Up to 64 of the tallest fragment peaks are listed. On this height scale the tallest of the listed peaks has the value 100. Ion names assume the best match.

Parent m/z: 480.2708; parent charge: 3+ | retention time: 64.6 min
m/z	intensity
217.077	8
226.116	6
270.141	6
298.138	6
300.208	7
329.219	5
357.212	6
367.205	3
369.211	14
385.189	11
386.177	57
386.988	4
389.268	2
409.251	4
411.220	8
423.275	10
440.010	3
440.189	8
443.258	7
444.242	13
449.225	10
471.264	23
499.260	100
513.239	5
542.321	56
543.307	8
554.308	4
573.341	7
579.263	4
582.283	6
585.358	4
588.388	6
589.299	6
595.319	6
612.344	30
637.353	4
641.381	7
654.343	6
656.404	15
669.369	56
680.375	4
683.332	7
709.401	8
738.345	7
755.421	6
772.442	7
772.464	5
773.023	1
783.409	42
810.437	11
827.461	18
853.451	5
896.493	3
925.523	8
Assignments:
internal VN[Ammonia-loss]T	298.14
y3-H2O	329.22
b3	386.18
internal LVN[Ammonia-loss]T	411.22
y4	444.24
a4	471.26
b4	499.26
y5	543.31
b5-NH3	595.32
b5	612.34
b6	669.37
b7	783.41
y8-NH3	810.44
y8	827.46
b8	896.49
Matches: {"RNDLIGNLVN[Ammonia-loss]TVK": "more likely than not"}
Measured neutral mass: 1437.791 Da

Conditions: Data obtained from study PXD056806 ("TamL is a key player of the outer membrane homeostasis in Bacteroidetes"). Species of origin: Flavobacterium johnsoniae. Sample details: medium: CYE medium. Digested with trypsin. Instrument of acquisition: timsTOF Pro.